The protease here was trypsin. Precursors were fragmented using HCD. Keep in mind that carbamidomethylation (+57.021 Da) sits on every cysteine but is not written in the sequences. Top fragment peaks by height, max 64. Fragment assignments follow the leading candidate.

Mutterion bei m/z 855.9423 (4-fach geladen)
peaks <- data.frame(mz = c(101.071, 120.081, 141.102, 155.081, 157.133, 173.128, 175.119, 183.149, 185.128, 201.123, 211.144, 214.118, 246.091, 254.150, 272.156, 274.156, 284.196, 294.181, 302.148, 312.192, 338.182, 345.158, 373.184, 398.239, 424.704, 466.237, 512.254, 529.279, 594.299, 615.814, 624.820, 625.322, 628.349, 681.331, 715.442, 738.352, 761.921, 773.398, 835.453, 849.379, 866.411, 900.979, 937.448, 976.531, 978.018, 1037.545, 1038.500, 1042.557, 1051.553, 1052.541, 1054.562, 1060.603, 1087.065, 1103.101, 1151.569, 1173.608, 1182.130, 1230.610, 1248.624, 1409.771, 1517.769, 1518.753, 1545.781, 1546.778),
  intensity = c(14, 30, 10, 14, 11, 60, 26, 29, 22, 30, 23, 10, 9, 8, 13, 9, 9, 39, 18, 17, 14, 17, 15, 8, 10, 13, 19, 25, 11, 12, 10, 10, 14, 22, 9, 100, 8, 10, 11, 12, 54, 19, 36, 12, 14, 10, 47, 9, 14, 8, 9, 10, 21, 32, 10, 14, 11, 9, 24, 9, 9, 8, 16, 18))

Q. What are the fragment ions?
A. {"y1": 175.119, "y2": 338.182, "y3": 466.237, "y4": 594.299, "y5": 681.331, "y6": 738.352, "y7": 866.411, "y8": 937.448, "y9": 1038.500, "y10": 1151.569, "y11": 1248.624, "y11(2+)": 624.820, "b2": 185.128, "b3": 284.196, "b4": 398.239, "b5": 529.279, "b6": 628.349, "b13(2+)": 761.921, "b14(2+)": 835.453, "b15(2+)": 900.979, "b17(2+)": 978.018, "b18(2+)": 1051.553, "b19(2+)": 1087.065, "y7-17": 849.379, "y7-18(2+)": 424.704, "y11-18(2+)": 615.814, "b5-17": 512.254, "a2": 157.133, "PG internal": 155.081, "PL-28 internal": 183.149, "PL internal": 211.144, "VN internal": 214.118, "NM internal": 246.091, "PLT-18 internal": 294.181, "PGF internal": 302.148, "PLT internal": 312.192, "VNM internal": 345.158, "PGFA internal": 373.184, "immonium Q": 101.071, "immonium F": 120.081, "y11(2+) M+1": 625.322}

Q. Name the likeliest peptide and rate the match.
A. {"LAVNMVPFPRLHFFMPGFAPLTAQGSQQYR": "near certain"}

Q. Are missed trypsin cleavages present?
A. Count: 1. Location: after R10.

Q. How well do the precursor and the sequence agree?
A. Using the theoretical m/z of 855.9429, one obtains an error of -0.7 ppm.

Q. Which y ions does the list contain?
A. y1, y2, y3, y4, y5, y6, y7, y8, y9, y10 and y11.